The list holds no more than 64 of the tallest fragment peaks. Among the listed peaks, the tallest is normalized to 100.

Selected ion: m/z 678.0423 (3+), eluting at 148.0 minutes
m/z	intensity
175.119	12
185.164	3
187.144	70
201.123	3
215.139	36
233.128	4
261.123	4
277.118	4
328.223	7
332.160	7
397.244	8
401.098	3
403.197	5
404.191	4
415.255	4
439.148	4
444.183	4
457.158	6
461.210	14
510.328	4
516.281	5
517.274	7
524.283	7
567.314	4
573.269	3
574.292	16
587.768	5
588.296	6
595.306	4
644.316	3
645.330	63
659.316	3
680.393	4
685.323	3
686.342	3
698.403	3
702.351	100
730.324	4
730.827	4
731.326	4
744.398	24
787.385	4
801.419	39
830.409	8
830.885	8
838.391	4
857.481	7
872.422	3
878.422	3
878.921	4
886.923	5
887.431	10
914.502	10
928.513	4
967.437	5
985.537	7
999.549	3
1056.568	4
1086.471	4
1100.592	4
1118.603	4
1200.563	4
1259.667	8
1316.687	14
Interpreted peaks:
  175.119 y1 +R
  461.210 y3 +ND[Carbamidomethyl]
  574.292 y4 +L
  645.330 y5 +A
  702.351 y6 +G
  801.419 y7 +V
  914.502 y8 +L
  985.537 y9 +A
  1056.568 y10 +A
  1316.687 y12 +PY
  215.139 b2 +TI
  328.223 b3 +L
  415.255 b4 +S
  1118.603 b11
  444.183 y3-NH3
  685.323 y6-NH3
  397.244 b4-H2O
  510.328 b5-H2O
  698.403 b7-H2O
  1100.592 b11-H2O
  187.144 a2
  201.123 internal LS
  233.128 internal PY-CO
  261.123 internal PY
  332.160 internal PYA
  403.197 internal PYAA
  516.281 internal PYAAL
Rank 1: TILSISTPYAALVGALND[Carbamidomethyl]R (75%)

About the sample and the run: Sample: Arabidopsis thaliana. Enzymatic digestion was performed using trypsin.